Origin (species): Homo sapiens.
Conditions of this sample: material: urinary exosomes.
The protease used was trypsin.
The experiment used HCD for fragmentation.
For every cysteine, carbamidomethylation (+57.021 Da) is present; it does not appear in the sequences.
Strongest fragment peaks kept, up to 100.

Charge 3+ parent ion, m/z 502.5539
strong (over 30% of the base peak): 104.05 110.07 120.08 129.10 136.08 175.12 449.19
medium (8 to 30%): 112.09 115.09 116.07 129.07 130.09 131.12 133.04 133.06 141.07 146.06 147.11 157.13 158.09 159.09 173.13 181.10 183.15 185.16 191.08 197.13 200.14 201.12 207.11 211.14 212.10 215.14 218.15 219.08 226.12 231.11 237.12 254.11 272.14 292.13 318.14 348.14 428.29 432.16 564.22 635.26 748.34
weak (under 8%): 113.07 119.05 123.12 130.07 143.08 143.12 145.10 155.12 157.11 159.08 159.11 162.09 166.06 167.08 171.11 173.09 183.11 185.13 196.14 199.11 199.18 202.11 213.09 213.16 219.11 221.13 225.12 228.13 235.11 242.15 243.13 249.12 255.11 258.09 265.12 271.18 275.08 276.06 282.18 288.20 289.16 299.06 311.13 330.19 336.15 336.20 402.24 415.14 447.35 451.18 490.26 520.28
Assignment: MSFTYQIADCNR (confidence 99%)
Elemental formula: C63H96N18O21S2
Protein's organism: Homo sapiens
Observed mass: 1504.640 Da
Residues the ladder does not order: M1-S2, F3-Q6
Peak annotations: 104.05: imm. M, 112.09: imm. R-NH3, 120.08: imm. F, 133.04: imm. C(cam), 136.08: imm. Y, 157.11: y1-H2O, 158.09: y1-NH3, 175.12: y1, 191.08: a2, 219.08: b2, 272.14: y2-NH3, 289.16: y2, 318.14: int SFT-H2O, 336.15: int SFT, 348.14: b3-H2O, 432.16: y3-NH3, 449.19: y3, 564.22: y4, 635.26: y5, 748.34: y6